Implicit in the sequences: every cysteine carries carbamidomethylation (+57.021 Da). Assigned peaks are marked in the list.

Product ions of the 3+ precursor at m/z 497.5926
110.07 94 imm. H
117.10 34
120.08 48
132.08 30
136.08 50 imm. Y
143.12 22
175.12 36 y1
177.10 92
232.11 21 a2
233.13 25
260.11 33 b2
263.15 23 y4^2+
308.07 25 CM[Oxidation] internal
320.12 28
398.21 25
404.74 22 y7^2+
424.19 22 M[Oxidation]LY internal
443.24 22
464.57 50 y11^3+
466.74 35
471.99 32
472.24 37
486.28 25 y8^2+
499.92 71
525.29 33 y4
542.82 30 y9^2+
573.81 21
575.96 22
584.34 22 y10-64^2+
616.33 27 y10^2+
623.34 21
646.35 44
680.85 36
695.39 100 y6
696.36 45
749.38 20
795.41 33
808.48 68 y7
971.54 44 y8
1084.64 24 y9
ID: VCM[Oxidation]LYLGLHNVR 99%
Calculated mass: 1489.7534 Da
Bond coverage: 8 of 11
Observed mass: 1489.756 Da
Stretches of unproven order: G7-L8, H9-V11

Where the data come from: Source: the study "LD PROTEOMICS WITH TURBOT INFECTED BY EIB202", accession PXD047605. Organism(s): Scophthalmus maximus. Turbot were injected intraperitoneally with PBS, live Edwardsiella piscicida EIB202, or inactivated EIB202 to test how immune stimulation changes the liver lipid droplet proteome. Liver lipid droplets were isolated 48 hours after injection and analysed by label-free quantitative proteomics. Recorded for this sample: material: liver lipid droplets; time: 48 hours post-injection; treatment: PBS injection (control). Protease for the digest: trypsin. The peptide ions were fragmented by HCD; the mass spectrometer was Q Exactive HF.